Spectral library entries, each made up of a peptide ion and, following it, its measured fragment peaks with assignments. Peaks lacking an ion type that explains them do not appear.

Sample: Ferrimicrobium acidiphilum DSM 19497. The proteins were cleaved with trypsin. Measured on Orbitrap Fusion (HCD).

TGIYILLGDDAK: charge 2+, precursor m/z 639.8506
136.075	43	immonium Y
147.112	23	y1
272.162	31	b3
505.225	39	y5
618.307	34	y6
731.393	94	y7
844.474	35	y8
1007.552	100	y9
How sure: confident, 99%